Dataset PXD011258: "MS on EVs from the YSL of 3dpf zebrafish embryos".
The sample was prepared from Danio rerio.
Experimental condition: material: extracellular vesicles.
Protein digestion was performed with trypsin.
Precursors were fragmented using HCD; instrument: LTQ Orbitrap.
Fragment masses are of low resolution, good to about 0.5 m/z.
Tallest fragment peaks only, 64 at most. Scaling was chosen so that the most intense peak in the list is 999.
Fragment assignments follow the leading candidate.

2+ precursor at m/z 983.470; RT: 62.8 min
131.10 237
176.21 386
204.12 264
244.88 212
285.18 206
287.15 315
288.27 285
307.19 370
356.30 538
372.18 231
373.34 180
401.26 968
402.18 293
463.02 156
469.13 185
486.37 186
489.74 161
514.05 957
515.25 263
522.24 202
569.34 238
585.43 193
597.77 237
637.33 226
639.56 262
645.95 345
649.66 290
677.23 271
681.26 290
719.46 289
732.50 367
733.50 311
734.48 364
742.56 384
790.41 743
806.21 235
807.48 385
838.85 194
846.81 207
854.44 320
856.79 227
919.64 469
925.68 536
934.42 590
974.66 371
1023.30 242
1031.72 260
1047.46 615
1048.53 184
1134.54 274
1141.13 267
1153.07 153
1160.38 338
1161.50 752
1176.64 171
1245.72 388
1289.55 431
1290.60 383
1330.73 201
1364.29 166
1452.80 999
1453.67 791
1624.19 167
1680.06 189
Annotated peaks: 131.10: a1; 287.15: b2; 307.19: y2; 401.26: b3; 402.18: b3 isotope; 463.02: y4; 486.37: a4; 514.05: b4; 515.25: b4 isotope; 677.23: b5; 719.46: y7; 790.41: y8; 806.21: b6; 919.64: y9 or b7; 974.66: parent-H2O^2+; 1047.46: y10; 1048.53: y10 isotope; 1160.38: y11; 1176.64: b9; 1289.55: y12; 1290.60: y12 isotope; 1452.80: y13; 1453.67: y13 isotope; 1680.06: y15
Rank 1: [Carbamidomethyl]-TQNIYELQEAGAQGVC[Carbamidomethyl]K
Confidence: 75%